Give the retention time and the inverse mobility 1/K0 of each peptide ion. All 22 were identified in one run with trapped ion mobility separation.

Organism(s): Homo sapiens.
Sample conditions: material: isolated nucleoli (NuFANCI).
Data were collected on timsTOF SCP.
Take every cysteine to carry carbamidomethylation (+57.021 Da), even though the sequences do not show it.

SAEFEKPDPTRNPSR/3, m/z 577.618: 14.9 min, 1/K0 0.824
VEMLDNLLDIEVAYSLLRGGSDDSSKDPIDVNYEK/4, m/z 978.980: 62.0 min, 1/K0 1.098
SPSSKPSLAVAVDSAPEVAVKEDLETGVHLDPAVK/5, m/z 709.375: 45.3 min, 1/K0 0.984
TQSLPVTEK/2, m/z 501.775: 17.4 min, 1/K0 0.821
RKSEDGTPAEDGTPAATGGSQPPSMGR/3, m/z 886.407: 16.6 min, 1/K0 0.956
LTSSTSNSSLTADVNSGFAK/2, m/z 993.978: 31.0 min, 1/K0 1.160
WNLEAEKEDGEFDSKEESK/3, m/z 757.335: 25.8 min, 1/K0 0.995
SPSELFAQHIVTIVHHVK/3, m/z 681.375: 40.8 min, 1/K0 0.937
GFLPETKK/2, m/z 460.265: 19.1 min, 1/K0 0.814
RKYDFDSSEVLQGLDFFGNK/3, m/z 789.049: 50.3 min, 1/K0 0.912
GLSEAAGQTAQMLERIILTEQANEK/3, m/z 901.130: 59.9 min, 1/K0 1.133
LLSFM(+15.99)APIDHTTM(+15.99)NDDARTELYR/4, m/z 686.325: 37.7 min, 1/K0 0.920
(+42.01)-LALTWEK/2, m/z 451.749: 17.5 min, 1/K0 0.788
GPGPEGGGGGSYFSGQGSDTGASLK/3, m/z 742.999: 27.5 min, 1/K0 0.989
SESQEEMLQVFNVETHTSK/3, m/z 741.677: 40.9 min, 1/K0 0.981
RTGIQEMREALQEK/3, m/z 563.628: 25.4 min, 1/K0 0.868
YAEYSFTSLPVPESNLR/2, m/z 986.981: 45.6 min, 1/K0 1.167
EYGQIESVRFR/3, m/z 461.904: 27.6 min, 1/K0 0.791
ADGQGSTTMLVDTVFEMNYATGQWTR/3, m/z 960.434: 60.3 min, 1/K0 1.109
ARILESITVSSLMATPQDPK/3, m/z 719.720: 44.2 min, 1/K0 1.007
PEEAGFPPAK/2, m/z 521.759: 20.7 min, 1/K0 0.831
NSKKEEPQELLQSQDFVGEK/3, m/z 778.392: 31.2 min, 1/K0 0.920